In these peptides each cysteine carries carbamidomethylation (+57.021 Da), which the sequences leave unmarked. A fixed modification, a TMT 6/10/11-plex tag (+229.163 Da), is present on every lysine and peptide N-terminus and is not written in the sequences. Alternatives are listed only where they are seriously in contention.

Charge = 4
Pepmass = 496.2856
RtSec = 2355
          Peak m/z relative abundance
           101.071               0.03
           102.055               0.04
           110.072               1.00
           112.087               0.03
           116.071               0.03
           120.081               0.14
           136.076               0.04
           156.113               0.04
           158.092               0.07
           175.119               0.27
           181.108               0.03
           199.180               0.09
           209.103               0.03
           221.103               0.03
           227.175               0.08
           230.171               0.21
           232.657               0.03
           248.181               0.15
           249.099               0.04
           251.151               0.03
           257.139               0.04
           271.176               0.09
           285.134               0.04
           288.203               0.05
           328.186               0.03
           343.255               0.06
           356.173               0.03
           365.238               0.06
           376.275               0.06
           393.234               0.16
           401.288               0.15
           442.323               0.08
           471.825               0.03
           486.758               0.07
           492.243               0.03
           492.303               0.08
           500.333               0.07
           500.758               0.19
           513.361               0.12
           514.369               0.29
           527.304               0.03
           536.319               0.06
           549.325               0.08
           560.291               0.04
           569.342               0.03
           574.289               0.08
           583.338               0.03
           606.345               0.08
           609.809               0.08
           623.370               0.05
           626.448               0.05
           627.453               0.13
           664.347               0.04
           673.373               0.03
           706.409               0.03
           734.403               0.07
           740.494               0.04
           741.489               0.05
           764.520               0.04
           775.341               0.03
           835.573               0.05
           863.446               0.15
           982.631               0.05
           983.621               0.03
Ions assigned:
175.119 y1 +R
288.203 y2 +L
401.288 y3 +I
514.369 y4 +L
627.453 y5 +L
764.520 y6 +H
393.234 b1 +Y
492.303 b2 +V
549.325 b3 +G
606.345 b4 +G
734.403 b5 +Q
863.446 b6 +E
500.758 b7^2 +H
574.289 b8^2 +F
609.809 b9^2 +A
158.092 y1-NH3
271.176 y2-NH3
492.243 b7-NH3^2
365.238 a1
706.409 a5
181.108 int AH-CO
199.180 int LL-CO
209.103 int AH
227.175 int LL
251.151 int HL
257.139 int HF-CO
285.134 int HF
356.173 int HFA
101.071 immonium Q
102.055 immonium E
110.072 immonium H
112.087 immonium R-NH3
120.081 immonium F
136.076 immonium Y
230.171 cleaved tag
Match: YVGGQEHFAHLLILR - 0.99
Molecular formula: C90[13C]4H145N24[15N]O22
Theoretical neutral mass: 1981.1101 Da
Precursor error: +1.6 ppm
Matched intensity: 74%
Bond coverage: 14 of 14

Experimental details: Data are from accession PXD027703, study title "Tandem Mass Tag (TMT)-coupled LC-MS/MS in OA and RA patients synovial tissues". The sample material stems from Homo sapiens. Sample conditions: run type: fraction series; material: synovial tissue; mixed groups: rheumatoid arthritis pools and osteoarthritis pools; extract: high pH reversed-phase peptide fraction. The protease used was trypsin. The fragmentation method was HCD, and the measurements were made on Q Exactive.